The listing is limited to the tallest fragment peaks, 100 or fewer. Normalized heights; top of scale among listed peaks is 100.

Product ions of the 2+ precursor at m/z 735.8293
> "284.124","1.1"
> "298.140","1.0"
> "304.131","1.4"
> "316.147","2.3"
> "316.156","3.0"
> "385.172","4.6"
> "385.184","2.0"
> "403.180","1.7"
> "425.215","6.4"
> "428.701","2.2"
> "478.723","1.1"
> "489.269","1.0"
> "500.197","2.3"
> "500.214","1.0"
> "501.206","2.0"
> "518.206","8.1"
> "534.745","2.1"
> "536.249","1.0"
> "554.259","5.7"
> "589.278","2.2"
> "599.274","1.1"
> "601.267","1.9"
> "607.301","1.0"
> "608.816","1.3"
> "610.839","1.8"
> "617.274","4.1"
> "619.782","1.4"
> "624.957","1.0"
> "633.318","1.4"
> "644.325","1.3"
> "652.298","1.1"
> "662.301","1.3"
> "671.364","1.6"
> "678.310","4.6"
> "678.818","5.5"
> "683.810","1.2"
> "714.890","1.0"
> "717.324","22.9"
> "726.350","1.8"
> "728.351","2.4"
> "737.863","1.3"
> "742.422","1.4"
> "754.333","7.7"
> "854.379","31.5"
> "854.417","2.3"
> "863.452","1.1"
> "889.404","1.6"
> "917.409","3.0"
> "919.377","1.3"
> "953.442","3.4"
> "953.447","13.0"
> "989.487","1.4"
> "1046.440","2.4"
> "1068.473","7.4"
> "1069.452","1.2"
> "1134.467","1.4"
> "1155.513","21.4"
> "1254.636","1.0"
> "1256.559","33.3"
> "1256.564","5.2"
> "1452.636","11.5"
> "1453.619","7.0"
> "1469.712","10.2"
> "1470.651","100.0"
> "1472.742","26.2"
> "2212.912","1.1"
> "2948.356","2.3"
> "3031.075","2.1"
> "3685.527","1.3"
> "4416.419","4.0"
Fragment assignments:
mz,ion
425.215,y(3) +SYR
554.259,y(4) +E
717.324,y(5) +Y
854.379,y(6) +H
953.447,y(7) +V
1068.473,y(8) +D
534.745,y(8)^2
1155.513,y(9) +S
1256.559,y(10) +T
678.310,y(11)^2 +V
316.147,b(3) +DVT
403.180,b(4) +S
518.206,b(5) +D
617.274,b(6) +V
754.333,b(7) +H
917.409,b(8) +Y
1046.440,b(9) +E
536.249,y(4)-H2O
619.782,y(10)-H2O^2
298.140,b(3)-H2O
385.172,b(4)-H2O
500.197,b(5)-H2O
599.274,b(6)-H2O
589.278,a(6)
889.404,a(8)
1470.651,precursor
678.818,y(11)^2 M+1
Leading candidate: DVTSDVHYESYR [very high]
PTMs: none
Calculated monoisotopic mass: 1469.6423 Da
Error: +1.2 ppm
Share of listed intensity explained: 71%
Bonds covered: 9 of 11
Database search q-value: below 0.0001
Precursor neutral mass: 1469.644 Da

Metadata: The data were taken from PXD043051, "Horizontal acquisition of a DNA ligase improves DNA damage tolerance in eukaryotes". In terms of species, the sample is from Adineta vaga. Sample details: material: whole animal soluble protein extract. Proteins were proteolysed with trypsin. The experiment used timsTOF Pro as its mass spectrometer.